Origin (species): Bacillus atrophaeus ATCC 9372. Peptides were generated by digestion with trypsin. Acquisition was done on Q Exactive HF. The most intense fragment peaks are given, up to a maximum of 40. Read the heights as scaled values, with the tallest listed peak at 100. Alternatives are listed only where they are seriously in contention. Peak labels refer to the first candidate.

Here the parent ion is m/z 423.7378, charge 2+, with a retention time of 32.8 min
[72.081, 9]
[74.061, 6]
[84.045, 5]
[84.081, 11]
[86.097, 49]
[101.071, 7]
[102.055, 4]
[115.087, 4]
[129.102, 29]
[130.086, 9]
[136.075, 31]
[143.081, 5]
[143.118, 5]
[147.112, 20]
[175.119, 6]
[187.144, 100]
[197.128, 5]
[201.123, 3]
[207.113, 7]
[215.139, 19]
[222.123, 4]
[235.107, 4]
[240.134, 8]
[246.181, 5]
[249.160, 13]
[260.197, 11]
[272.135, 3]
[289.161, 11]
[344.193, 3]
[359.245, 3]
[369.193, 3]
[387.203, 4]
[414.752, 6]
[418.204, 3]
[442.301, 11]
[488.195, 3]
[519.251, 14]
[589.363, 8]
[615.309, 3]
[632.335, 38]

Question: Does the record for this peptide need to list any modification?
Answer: No, nothing to report.

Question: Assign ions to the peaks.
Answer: y1 175.119 | y2 289.161 | y3 418.204 | y4 519.251 | y5 632.335 | b2 215.139 | y2-NH3 272.135 | y5-NH3 615.309 | b2-H2O 197.128 | a1 74.061 | a2 187.144 | imm E-H2O 84.045 | imm L/I 86.097 | imm E 102.055

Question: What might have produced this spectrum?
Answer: {"TILTENR": "confident"}

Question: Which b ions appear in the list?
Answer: b2.